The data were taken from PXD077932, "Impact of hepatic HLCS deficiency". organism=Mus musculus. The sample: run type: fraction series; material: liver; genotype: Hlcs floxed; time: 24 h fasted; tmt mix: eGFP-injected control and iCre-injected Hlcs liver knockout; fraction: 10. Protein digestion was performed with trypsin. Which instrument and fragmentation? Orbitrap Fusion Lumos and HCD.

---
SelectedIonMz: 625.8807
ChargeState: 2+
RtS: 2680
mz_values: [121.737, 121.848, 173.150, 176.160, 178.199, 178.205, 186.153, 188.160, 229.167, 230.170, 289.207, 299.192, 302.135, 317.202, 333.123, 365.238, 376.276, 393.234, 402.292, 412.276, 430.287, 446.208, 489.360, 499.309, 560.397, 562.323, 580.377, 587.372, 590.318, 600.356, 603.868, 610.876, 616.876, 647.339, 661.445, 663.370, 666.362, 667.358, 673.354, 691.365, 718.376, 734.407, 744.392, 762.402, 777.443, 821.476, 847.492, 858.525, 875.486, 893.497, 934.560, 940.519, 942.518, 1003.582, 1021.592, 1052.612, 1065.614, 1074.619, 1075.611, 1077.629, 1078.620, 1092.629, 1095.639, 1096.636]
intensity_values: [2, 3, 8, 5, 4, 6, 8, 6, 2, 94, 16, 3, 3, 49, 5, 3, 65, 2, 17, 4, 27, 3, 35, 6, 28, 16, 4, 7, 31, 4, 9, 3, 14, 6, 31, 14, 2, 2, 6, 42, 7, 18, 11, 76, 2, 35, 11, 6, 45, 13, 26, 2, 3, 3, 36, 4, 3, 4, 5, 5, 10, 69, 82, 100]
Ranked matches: {"[TMT6plex]-SLC[Carbamidomethyl]TAIK[TMT6plex]": "confident"}
Molecular formula: C49[13C]8H101N11[15N]2O15S
Backbone bonds with an ion: 6 of 6
Protein's organism: Mus musculus
Measured neutral mass: 1249.747 Da
Termini: one end was not made by the enzyme
Ion assignments: tag ion (230.170), a1 (289.207), b1 (317.202), int(C[Carbamidomethyl]TA) (333.123), y1 (376.276), a2 (402.292), b2-H2O (412.276), b2 (430.287), int(LC[Carbamidomethyl]TA) (446.208), y2 (489.360), y3 (560.397), a3 (562.323), b3 (590.318), precursor-H2O(2+) (616.876), y4 (661.445), a4 (663.370), b4-H2O (673.354), b4 (691.365), a5 (734.407), b5-H2O (744.392), b5 (762.402), y5 (821.476), a6 (847.492), b6 (875.486), y6 (934.560)